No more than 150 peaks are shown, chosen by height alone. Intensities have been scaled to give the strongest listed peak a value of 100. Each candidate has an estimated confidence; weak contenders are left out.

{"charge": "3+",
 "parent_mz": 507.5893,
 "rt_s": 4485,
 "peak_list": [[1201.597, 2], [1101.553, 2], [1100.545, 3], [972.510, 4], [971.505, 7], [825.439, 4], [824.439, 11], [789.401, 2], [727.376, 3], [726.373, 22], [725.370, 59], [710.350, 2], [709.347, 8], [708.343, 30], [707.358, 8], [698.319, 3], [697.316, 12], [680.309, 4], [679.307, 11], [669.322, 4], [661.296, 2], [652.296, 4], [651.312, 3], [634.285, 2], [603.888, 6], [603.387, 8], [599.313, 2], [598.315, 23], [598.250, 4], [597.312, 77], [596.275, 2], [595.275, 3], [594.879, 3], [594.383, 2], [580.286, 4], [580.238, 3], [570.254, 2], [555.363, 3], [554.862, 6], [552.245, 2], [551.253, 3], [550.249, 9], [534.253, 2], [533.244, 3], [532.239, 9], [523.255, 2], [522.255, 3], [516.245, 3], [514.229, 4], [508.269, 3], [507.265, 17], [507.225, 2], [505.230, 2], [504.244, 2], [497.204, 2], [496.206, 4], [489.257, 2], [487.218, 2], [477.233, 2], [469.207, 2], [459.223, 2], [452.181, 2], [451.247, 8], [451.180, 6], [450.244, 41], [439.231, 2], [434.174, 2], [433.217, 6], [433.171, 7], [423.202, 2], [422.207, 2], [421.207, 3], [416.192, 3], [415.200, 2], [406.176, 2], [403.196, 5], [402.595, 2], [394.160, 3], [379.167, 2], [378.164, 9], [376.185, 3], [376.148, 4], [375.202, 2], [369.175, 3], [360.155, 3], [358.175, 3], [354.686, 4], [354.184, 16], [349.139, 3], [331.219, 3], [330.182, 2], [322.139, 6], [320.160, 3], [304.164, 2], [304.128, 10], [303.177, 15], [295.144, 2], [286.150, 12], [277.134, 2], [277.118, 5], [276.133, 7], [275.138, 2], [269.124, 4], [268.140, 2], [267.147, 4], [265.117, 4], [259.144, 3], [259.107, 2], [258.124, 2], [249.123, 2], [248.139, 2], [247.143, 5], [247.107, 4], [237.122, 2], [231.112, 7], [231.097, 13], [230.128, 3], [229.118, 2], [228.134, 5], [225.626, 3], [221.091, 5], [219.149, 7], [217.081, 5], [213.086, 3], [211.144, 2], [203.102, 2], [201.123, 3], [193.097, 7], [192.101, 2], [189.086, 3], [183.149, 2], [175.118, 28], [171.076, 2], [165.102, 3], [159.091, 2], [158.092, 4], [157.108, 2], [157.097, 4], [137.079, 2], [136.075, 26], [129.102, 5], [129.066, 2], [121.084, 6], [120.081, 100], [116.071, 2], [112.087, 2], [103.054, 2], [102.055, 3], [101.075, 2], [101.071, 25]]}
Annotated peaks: Q immonium 101.071 | E immonium 102.055 | R-17 immonium 112.087 | F immonium 120.081 | F immonium isotope 121.084 | a2 129.102 | Y immonium 136.075 | Y immonium isotope 137.079 | b2 157.097 | y1-18 157.108 | y1-17 158.092 | y1 175.118 | GY-28 internal 193.097 | TE-28 internal 203.102 | TE-18 internal 213.086 | FV-28 internal 219.149 | GY internal 221.091 | y3^2 225.626 | VQ internal 228.134 | TE internal 231.097 | YT-28 internal 237.122 | YT-18 internal 247.107 | FV internal 247.143 | QF-28 internal 248.139 | EF-28 internal 249.123 | EF-18 internal 259.107 | YT internal 265.117 | FF-28 internal 267.147 | QF internal 276.133 | EF internal 277.118 | QF internal isotope 277.134 | y2-17 286.150 | FF internal 295.144 | y2 303.177 | GYT-18 internal 304.128 | b3 320.160 | GYT internal 322.139 | EFV-18 internal 358.175 | TEF-18 internal 360.155 | FVQ internal 375.202 | YTE-18 internal 376.148 | EFV internal 376.185 | TEF internal 378.164 | TEF internal isotope 379.167 | YTE internal 394.160 | b4-18 403.196 | b4 421.207 | b4 isotope 422.207 | QFF internal 423.202 | y3-17 433.217 | y3 450.244 | GYTE internal 451.180 | y3 isotope 451.247 | GYTE internal isotope 452.181 | TEFV internal 477.233 | EFVQ internal 504.244 | a5 522.255 | b5-18 532.239 | b5-18 isotope 533.244 | b5 550.249 | b5 isotope 551.253 | y4-17 580.286 | y4 597.312 | y4 isotope 598.315 | y4 2nd isotope 599.313 | a6 669.322 | b6-18 679.307 | b6-18 isotope 680.309 | b6 697.316 | b6 isotope 698.319 | y5-17 708.343 | y5-17 isotope 709.347 | y5-17 2nd isotope 710.350 | y5 725.370 | y5 isotope 726.373 | y5 2nd isotope 727.376 | y6 824.439 | y6 isotope 825.439 | y7 971.505 | y7 isotope 972.510 | y8 1100.545 | y8 isotope 1101.553 | y9 1201.597
Candidate peptides:
- VGYTEFVQFFQR: near certain
Modified residues: none | Formula: C73H101N17O19 | Monoisotopic mass: 1519.7460 Da | Mass error: +0.1 ppm | Bonds covered: 10 of 11 | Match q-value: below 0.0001 | Precursor neutral mass: 1519.746 Da | Order taken from the database: V1-G2

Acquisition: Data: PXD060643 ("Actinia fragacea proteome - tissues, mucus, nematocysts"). Taxonomy: Actinia fragacea. Digestion was done with trypsin. Data were collected on Q Exactive HF.